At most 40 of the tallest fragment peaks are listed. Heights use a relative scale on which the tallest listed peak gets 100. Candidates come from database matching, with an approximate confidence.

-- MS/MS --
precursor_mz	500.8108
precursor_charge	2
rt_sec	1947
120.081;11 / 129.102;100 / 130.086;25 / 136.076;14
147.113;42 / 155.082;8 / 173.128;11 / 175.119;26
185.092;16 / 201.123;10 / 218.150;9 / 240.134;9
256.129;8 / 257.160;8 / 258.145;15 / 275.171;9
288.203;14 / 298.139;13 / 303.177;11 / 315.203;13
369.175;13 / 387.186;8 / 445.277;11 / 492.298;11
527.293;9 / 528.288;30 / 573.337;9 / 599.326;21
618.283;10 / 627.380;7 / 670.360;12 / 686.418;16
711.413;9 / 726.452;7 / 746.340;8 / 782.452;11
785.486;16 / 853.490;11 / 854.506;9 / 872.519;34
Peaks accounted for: {"147.113": "y1 +K", "275.171": "y2 +Q", "445.277": "y4 +AV", "573.337": "y5 +Q", "686.418": "y6 +L", "785.486": "y7 +V", "872.519": "y8 +S", "315.203": "b3 +KSV", "627.380": "b6 +LQA", "726.452": "b7 +V", "854.506": "b8 +Q", "129.102": "y1-H2O", "130.086": "y1-NH3", "257.160": "y2-H2O", "258.145": "y2-NH3", "492.298": "prec-NH3²⁺"}
Best match: KSVLQAVQK, 70%; alternatively KSVIQAVQK, 25%
Neutral mass: 999.607 Da

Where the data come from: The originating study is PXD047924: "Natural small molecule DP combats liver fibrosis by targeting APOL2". Species sampled: Homo sapiens. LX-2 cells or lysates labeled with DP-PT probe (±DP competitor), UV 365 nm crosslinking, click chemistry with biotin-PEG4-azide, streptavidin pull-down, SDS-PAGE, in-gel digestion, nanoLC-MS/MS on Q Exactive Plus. Experimental condition: strain: LX-2; material: hepatic stellate cell lysate (in vitro labeling); comparison: 10 µM DP-PT probe versus 10 µM DP-PT probe plus 50 µM DP. The protease here was trypsin. Method used for fragmentation: HCD.